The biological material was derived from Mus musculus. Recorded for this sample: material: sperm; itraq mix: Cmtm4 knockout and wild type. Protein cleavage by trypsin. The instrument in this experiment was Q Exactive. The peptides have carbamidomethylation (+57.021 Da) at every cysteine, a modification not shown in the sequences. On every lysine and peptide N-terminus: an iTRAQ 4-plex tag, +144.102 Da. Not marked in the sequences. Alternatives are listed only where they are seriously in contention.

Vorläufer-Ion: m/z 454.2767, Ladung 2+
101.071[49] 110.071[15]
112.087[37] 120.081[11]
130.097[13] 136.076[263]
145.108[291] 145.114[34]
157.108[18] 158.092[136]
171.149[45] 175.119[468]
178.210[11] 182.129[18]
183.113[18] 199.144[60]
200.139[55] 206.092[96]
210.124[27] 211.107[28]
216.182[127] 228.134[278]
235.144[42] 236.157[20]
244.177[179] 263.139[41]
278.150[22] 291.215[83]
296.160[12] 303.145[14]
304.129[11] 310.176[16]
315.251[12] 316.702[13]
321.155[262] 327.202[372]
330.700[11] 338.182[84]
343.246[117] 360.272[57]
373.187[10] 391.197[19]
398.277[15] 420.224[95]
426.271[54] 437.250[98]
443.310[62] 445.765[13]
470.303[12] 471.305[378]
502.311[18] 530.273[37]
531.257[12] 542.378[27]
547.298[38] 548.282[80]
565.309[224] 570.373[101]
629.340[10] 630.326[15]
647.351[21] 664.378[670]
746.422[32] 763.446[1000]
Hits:
1. VVGAVYR - good
Modifications: only the fixed ones
Chemical formula: C39[13C]3H70N11[15N]O10
Matched intensity: 69%
Bond coverage: 5 of 6
From protein: Multidrug resistance-associated protein 1 (Abcc1, O35379)
Precursor neutral mass: 906.539 Da
Termini: one end was not made by the enzyme
What each peak is:
ion	m/z
y1	175.119
y2	338.182
y3	437.250
y5	565.309
y6	664.378
b1	244.177
b2	343.246
b4	471.305
b5	570.373
y1-H2O	157.108
y1-NH3	158.092
y2-NH3	321.155
y3-NH3	420.224
y5-NH3	548.282
y6-NH3	647.351
a1	216.182
a2	315.251
a4	443.310
a5	542.378
prec-NH3++	445.765
int. VGA	228.134
int. VY-CO	235.144
int. VY	263.139
int. VGAV	327.202
int. GAVY	391.197
immonium R-NH3	112.087
immonium Y	136.076
whole tag	145.108